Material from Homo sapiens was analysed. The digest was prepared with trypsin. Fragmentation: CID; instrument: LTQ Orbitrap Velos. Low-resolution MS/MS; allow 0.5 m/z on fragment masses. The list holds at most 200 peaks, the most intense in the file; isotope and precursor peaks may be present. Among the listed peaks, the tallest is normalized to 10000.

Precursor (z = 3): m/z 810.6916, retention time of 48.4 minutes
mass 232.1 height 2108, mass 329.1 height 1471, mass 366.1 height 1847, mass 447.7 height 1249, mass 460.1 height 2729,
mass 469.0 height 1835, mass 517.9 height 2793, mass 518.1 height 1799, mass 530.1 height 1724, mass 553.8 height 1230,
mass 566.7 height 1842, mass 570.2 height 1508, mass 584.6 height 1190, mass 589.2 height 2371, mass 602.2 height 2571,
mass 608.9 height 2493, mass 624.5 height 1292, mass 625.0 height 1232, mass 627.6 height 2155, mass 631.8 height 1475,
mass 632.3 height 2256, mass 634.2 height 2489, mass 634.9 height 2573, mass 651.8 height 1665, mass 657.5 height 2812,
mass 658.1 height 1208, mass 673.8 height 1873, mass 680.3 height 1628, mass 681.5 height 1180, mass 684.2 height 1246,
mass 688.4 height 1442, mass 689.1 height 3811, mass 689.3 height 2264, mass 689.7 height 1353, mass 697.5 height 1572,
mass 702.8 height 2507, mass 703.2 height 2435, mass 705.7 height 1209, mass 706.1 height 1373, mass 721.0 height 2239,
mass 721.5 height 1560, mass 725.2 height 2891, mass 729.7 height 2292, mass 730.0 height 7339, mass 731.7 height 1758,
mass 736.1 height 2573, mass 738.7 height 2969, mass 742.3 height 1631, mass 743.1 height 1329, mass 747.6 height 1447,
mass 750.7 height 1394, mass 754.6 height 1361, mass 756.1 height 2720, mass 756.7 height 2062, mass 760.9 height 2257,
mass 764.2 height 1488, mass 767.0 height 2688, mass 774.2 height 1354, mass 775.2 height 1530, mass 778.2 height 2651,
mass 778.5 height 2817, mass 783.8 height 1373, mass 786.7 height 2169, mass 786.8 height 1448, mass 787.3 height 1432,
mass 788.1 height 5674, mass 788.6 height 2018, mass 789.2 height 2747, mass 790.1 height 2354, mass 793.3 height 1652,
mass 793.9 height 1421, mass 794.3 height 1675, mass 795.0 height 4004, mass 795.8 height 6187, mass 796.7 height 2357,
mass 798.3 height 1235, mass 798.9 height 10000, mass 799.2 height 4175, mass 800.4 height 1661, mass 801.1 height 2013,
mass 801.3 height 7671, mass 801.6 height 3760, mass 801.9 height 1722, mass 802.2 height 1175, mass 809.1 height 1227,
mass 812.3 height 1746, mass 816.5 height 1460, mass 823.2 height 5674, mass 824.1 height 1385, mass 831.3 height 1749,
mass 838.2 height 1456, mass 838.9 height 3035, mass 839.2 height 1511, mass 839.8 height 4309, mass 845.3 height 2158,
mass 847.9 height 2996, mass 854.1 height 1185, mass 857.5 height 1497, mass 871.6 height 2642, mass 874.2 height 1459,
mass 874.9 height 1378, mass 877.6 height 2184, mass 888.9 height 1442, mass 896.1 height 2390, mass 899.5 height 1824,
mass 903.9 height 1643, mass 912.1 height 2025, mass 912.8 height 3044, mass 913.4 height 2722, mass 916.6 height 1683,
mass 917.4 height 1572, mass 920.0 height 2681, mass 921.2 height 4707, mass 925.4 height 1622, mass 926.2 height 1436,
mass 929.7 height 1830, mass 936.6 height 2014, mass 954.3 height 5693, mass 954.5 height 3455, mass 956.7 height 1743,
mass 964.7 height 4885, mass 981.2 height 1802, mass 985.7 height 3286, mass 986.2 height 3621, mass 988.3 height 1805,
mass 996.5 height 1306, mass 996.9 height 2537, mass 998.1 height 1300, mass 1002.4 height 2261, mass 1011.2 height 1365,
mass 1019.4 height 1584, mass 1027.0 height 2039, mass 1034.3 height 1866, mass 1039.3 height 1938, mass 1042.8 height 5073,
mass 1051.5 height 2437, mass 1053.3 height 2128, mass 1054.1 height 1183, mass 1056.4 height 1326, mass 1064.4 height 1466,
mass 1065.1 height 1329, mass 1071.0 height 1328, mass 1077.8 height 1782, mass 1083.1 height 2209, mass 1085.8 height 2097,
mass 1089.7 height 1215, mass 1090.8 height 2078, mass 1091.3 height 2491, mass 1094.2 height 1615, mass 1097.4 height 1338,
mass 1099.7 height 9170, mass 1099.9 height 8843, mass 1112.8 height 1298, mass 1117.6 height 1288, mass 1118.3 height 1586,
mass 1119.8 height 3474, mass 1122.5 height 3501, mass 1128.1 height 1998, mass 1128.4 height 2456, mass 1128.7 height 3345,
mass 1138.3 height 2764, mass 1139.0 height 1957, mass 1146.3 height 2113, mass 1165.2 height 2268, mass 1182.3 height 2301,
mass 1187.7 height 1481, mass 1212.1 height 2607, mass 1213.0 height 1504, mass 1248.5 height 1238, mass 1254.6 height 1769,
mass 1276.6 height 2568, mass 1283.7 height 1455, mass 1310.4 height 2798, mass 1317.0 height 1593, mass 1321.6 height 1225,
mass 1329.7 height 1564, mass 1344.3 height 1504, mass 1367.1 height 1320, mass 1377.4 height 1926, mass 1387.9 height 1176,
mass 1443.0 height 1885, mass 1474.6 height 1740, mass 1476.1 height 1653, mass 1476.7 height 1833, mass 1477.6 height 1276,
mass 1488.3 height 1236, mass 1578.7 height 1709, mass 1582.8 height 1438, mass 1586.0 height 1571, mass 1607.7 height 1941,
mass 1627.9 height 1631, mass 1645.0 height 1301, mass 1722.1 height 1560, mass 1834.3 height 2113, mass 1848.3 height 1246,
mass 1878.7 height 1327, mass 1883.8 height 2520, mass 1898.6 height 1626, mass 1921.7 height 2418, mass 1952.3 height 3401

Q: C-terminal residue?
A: Arginine (R)

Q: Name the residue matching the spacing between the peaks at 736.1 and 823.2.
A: Measured gap 87.1 versus residue mass 87.0: a match to serine (S).

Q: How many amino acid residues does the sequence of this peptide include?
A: The peptide is 21 residues long.

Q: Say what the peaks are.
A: y2 (232.1) | y4 (460.1) | y5 (589.2) | y6 (736.1) | y7 (823.2) | y8 (954.3) | y9 (1053.3) | y10 (1182.3) | b8 (874.2) | b9 (988.3) | b11 (1248.5) | b11²⁺ (625.0) | b12²⁺ (689.1) | b13 (1476.7) | b14 (1607.7) | b15²⁺ (847.9) | b16²⁺ (921.2) | b17²⁺ (986.2) | b18²⁺ (1042.8) | b19²⁺ (1099.7) | b20²⁺ (1128.7) | b13-H2O²⁺ (730.0) | b15-H2O²⁺ (838.9) | y7 13C (824.1) | y9 13C (1054.1) | b13 13C (1477.6)

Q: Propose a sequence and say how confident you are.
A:
1. GFGHNVDFNFLEVMSM[+15.9949]ENNGR [98%]

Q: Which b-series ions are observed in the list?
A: b8, b9, b11, b12, b13, b14, b15, b16, b17, b18, b19 and b20.

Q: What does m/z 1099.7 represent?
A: That peak, m/z 1099.7, is b19²⁺: the first 19 residues (GFGHNVDFNFLEVMSMENN), charge 2+.